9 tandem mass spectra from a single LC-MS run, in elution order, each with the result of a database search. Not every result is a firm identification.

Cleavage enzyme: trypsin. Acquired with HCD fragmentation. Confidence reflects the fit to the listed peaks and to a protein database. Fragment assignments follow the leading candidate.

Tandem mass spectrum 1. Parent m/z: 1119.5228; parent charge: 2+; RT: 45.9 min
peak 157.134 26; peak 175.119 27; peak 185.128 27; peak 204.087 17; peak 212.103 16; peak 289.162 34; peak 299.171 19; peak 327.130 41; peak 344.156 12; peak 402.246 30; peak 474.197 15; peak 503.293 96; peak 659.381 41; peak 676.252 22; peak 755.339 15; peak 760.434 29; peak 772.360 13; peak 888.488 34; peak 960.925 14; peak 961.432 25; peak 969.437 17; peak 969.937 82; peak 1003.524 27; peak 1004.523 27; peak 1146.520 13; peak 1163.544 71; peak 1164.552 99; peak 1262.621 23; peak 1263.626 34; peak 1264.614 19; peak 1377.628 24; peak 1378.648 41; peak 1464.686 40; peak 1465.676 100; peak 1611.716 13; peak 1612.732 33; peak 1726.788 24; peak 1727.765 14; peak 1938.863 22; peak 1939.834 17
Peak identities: y1 at 175.12, y2 at 289.16, y3 at 402.25, y4 at 503.29, y6 at 659.38, y7 at 760.43, y8 at 888.49, y9 at 1003.52, y10 at 1163.54, y11 at 1262.62, y12 at 1377.63, y13 at 1464.69, y17++ at 969.44, b2 at 185.13, b3 at 299.17, b7 at 772.36, y10-NH3 at 1146.52, y17-NH3++ at 960.93, b7-NH3 at 755.34, a2 at 157.13, int(NP) at 212.10, int(NPD) at 327.13, int(PDNF) at 474.20, int(PDNFSD) at 676.25, y17-NH3++ iso1 at 961.43, y17++ iso1 at 969.94, y9 iso1 at 1004.52, y10 iso1 at 1164.55, y11 iso1 at 1263.63
Possible sequences:
  ALNPDNFSDVC[+57.0215]DQTGVTLNR isolated at M+2	99%
Calculated mass: 2235.0226 Da | Residues whose order the peaks leave open: A1-L2, P4-F7, G15-V16

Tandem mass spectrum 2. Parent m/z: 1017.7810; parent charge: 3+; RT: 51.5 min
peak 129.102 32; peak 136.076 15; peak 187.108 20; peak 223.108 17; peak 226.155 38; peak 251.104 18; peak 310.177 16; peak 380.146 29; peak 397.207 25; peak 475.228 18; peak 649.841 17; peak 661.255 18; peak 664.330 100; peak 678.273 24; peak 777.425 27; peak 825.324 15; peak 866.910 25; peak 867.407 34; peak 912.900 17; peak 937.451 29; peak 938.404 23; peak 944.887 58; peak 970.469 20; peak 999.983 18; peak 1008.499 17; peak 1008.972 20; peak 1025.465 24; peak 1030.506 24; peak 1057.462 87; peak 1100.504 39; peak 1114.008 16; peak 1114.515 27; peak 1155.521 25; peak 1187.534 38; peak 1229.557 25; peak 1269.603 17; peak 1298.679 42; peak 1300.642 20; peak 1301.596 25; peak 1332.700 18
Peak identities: y2 at 310.18, y5 at 664.33, y6 at 777.43, y7 at 937.45, y8 at 1100.50, y9 at 1229.56, y1-H2O at 129.10, immonium Y at 136.08
Possible sequences:
  SSEMNIMMPKPGGDDMVEYC[+57.0215]LPEQYK isolated at M+2	60%

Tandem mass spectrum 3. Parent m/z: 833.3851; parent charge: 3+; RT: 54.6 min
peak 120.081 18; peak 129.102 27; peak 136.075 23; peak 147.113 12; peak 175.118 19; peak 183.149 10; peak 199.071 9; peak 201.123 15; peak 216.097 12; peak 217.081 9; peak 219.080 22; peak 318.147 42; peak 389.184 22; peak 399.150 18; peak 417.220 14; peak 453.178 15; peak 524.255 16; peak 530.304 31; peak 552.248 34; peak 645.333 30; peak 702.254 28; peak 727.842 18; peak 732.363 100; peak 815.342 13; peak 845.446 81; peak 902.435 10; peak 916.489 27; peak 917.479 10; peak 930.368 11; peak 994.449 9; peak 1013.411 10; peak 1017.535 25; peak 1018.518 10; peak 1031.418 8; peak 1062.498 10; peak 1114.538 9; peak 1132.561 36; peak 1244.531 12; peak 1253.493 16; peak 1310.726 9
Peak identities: y1 at 175.12, y3 at 417.22, y4 at 530.30, y5 at 645.33, y6 at 732.36, y7 at 845.45, y8 at 916.49, y9 at 1017.54, y10 at 1132.56, b2 at 219.08, b3 at 318.15, b4 at 389.18, b5 at 552.25, b12 at 1253.49, y10-H2O at 1114.54, a5 at 524.26, int(DT-H2O) at 199.07, int(IS) at 201.12, int(DT) at 217.08, int(PDAD) at 399.15, immonium Y at 136.08
Possible sequences:
  M[+15.9949]AVAYPDADTSDIDTAISN[+0.9840]LNQR	99%
Calculated mass: 2497.1279 Da | Residues whose order the peaks leave open: M1-A2, P6-D12, N21-Q22

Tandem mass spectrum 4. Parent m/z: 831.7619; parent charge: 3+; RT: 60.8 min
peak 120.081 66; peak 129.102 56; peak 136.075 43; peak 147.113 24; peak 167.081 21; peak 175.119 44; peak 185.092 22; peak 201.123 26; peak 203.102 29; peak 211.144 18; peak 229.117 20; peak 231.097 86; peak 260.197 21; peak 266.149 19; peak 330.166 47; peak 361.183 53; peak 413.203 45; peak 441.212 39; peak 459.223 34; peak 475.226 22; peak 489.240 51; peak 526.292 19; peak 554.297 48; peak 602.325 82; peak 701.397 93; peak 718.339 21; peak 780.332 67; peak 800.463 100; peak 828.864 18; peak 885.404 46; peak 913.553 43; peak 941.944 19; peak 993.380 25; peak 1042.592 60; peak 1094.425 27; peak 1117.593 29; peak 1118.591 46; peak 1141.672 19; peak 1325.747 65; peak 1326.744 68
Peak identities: y1 at 175.12, y3 at 361.18, y4 at 489.24, y5 at 602.33, y6 at 701.40, y7 at 800.46, y8 at 913.55, y9 at 1042.59, y10 at 1141.67, y12 at 1325.75, b2 at 231.10, b3 at 330.17, b4-H2O at 459.22, b7-H2O at 718.34, a2 at 203.10, int(PS-H2O) at 167.08, int(PS) at 185.09, int(EV-CO) at 201.12, int(EV) at 229.12, int(PSVE) at 413.20, immonium F at 120.08, y12 iso1 at 1326.74
Possible sequences:
  TEVFSTATDSQPSVEIVVLQGER isolated at M+1	98%
Calculated mass: 2491.2442 Da | Residues whose order the peaks leave open: T1-E2, F4-Q11, P12-S13, G21-E22

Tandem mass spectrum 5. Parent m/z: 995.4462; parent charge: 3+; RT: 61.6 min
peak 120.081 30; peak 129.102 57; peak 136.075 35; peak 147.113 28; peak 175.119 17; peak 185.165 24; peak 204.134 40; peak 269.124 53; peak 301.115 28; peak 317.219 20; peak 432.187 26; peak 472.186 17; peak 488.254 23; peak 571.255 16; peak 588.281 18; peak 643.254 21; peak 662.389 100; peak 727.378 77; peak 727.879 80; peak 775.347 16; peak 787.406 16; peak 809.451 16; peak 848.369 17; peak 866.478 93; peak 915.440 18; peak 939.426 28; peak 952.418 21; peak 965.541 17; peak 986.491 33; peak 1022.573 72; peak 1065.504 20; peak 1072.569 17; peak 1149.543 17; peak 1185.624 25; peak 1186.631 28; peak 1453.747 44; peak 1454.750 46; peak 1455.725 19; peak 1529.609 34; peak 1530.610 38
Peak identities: y1 at 147.11, y2 at 204.13, y3 at 317.22, y6 at 662.39, y7 at 809.45, y8 at 866.48, y9 at 965.54, y10 at 1022.57, y11 at 1185.62, y14 at 1453.75, y14++ at 727.38, b3 at 301.12, b14 at 1529.61, y1-H2O at 129.10, int(PGN) at 269.12, int(PGNY) at 432.19, int(PGNYGV) at 588.28, immonium F at 120.08, immonium Y at 136.08, y14++ iso1 at 727.88, y11 iso1 at 1186.63, y14 iso1 at 1454.75, b14 iso1 at 1530.61
Possible sequences:
  DGQFSM[+15.9949]KDSTETGEPGNYGVGFPTFLGK isolated at M+2	60%
  DGQFSM[+15.9949]KDSTETGEPGN[+0.9840]YGVGFPTFLGK isolated at M+1	30%

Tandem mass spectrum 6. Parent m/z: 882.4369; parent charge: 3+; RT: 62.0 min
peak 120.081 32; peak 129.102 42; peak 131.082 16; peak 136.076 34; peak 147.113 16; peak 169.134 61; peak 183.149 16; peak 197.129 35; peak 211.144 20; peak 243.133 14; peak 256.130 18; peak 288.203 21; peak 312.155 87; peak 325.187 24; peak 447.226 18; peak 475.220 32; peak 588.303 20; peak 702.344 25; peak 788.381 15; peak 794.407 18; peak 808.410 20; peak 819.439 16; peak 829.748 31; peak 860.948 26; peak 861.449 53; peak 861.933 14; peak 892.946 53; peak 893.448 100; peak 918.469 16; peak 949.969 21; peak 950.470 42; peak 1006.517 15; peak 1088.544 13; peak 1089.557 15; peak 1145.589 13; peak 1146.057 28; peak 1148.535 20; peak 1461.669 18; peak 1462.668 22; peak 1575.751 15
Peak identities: y1 at 147.11, y8 at 794.41, y15 at 1461.67, y18++ at 892.95, y19++ at 949.97, y20++ at 1006.52, b3 at 256.13, y1-H2O at 129.10, y18-CH4SO++ at 860.95, a2 at 131.08, int(PVD) at 312.16, int(LNP) at 325.19, int(PVDY) at 475.22, int(PVDYL) at 588.30, int(PVDYLN) at 702.34, immonium Y at 136.08, y18-CH4SO++ iso1 at 861.45, y18++ iso1 at 893.45, y19++ iso1 at 950.47, y15 iso1 at 1462.67
Possible sequences:
  SAPVDYLNPIIADADTGHGGITATM[+15.9949]K isolated at M+1	85%
Calculated mass: 2643.2850 Da | Residues whose order the peaks leave open: S1-P3, V4-Y6, P9-I11, A12-H18, G19-M25

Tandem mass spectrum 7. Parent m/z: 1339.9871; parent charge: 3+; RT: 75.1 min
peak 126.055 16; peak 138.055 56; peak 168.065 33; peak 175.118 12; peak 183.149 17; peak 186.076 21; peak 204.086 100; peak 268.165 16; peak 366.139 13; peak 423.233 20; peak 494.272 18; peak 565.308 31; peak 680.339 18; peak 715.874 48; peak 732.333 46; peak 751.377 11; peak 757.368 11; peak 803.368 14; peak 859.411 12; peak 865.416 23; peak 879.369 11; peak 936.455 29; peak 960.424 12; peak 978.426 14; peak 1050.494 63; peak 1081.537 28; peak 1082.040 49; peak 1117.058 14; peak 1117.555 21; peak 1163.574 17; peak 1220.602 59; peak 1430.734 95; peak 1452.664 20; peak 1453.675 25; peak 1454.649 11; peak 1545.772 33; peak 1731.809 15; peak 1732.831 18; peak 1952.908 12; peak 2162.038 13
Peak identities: y1 at 175.12, y3 at 423.23, y4 at 494.27, y5 at 565.31, y6 at 680.34, y7 at 751.38, y8 at 865.42, y9 at 936.46, y10 at 1050.49, y11 at 1163.57, y12 at 1220.60, y14 at 1430.73, y14++ at 715.87, y15 at 1545.77, y20 at 2162.04, y20++ at 1081.54, y21++ at 1117.06, b10-H2O at 879.37, b11-H2O at 978.43, int(PIG) at 268.17, int(PIGYWD) at 732.33, y20++ iso1 at 1082.04, y21++ iso1 at 1117.56
Possible sequences:
  STSTSSSSATVSSTDLGVQAPIGYWDPLGLNANADAATFR isolated at M+2	90%
Calculated mass: 4014.9083 Da | Residues whose order the peaks leave open: S1-Q19, P21-W25, P27-L28, T38-F39

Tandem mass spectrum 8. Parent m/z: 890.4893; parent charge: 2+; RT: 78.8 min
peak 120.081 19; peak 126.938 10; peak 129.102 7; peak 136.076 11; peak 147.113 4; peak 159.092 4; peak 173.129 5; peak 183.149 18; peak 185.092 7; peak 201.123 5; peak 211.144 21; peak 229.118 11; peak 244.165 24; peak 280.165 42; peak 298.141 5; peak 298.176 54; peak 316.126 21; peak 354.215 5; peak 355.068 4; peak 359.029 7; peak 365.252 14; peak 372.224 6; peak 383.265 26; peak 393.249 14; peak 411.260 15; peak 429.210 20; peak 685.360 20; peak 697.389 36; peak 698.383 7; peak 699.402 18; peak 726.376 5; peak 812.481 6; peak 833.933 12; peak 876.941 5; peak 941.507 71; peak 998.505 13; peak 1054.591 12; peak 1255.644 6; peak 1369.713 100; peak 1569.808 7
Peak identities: y1 at 147.11, y2 at 244.17, y3 at 372.22, y6 at 697.39, y8 at 941.51, y9 at 1054.59, y11 at 1369.71, y11++ at 685.36, b2 at 211.14, b3 at 298.18, b4 at 411.26, b6 at 726.38, y1-H2O at 129.10, y3-H2O at 354.22, y10-NH3 at 1255.64, b3-H2O at 280.17, b4-H2O at 393.25, a2 at 183.15, a4 at 383.27, a6 at 698.38, int(SL-CO) at 173.13, int(PS) at 185.09, int(SL) at 201.12, int(LD) at 229.12, int(LPW[+31.9898]) at 429.21, immonium F at 120.08, immonium W at 159.09
Possible sequences:
  LPSLPW[+31.9898]LPFPLDQPK	90%
Calculated mass: 1778.9607 Da | Organism: Stylophora pistillata | Residues whose order the peaks leave open: L1-P2, P5-W6, P8-F9, P10-D12

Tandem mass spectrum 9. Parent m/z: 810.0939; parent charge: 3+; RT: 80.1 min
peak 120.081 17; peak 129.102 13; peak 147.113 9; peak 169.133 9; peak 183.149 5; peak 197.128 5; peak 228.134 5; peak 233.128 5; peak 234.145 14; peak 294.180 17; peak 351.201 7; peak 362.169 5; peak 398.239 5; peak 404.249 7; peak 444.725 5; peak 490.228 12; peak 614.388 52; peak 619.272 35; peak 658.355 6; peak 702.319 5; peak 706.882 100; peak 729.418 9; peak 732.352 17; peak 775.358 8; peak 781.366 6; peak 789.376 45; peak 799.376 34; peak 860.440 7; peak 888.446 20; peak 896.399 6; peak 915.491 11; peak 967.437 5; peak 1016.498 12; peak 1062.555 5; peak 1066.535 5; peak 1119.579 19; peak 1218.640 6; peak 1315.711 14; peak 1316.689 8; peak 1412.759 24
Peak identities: y1 at 147.11, y2 at 234.15, y4 at 404.25, y6 at 614.39, y7 at 729.42, y8 at 915.49, y9 at 1062.56, y10 at 1119.58, y11 at 1218.64, y12 at 1315.71, y12++ at 658.36, y13 at 1412.76, y13++ at 706.88, b3 at 362.17, b4 at 490.23, b5 at 619.27, b6 at 732.35, b7 at 789.38, b8 at 888.45, b9 at 1016.50, y1-H2O at 129.10, int(PV-CO) at 169.13, int(PV) at 197.13, int(VQ) at 228.13, int(PPV) at 294.18, int(PPVG) at 351.20, int(LGVQ) at 398.24, int(PVGFWD) at 702.32, immonium F at 120.08
Possible sequences:
  AFE[+14.0157]QELGVQPPVGFWDPLGLSK	55%